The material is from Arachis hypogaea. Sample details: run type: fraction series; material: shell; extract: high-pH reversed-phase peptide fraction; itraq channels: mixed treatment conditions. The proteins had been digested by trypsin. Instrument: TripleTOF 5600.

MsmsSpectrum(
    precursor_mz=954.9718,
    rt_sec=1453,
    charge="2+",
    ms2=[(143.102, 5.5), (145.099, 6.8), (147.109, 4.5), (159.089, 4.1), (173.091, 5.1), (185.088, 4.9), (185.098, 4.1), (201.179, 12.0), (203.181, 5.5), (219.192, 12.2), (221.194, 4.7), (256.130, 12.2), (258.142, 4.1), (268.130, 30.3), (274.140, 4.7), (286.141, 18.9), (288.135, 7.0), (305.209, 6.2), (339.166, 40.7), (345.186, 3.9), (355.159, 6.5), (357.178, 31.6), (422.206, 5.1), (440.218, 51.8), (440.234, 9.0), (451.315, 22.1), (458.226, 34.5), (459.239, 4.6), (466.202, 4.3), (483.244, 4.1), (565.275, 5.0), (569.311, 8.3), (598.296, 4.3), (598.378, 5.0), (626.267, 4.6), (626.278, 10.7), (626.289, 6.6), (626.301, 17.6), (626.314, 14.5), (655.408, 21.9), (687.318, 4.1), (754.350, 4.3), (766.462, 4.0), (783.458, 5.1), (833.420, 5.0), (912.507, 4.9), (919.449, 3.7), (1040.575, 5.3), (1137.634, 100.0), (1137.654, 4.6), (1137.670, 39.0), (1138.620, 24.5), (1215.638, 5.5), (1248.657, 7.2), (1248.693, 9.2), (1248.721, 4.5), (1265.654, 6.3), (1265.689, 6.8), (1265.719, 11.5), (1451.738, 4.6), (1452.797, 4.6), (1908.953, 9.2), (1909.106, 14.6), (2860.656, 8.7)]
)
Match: [+42.0106]-AATATWQPQEQGFK[+304.2054]
How sure: 0.99
Modified residues: acetylation on the N-terminus and an iTRAQ 8-plex tag on K14
Calculated monoisotopic mass: 1907.9684 Da
Error: -20.6 ppm
Explained intensity: 59%
Backbone bonds with an ion: 11 of 13
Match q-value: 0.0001
Precursor neutral mass: 1907.929 Da
Stretches of unproven order: A1-T3
Peak annotations: y1 (451.315) | y2 (598.378) | y3 (655.408) | y4 (783.458) | y5 (912.507) | y6 (1040.575) | y7 (1137.634) | y7^2 (569.311) | y8 (1265.689) | y9 (1451.738) | b3 (286.141) | b4 (357.178) | b5 (458.226) | y8-NH3 (1248.657) | b3-H2O (268.130) | b4-H2O (339.166) | b5-H2O (440.218) | b6-H2O (626.289) | b7-H2O (754.350) | a3 (258.142) | internal AT (173.091) | internal TAT-H2O (256.130) | internal TAT (274.140) | internal TW (288.135) | internal PQE (355.159)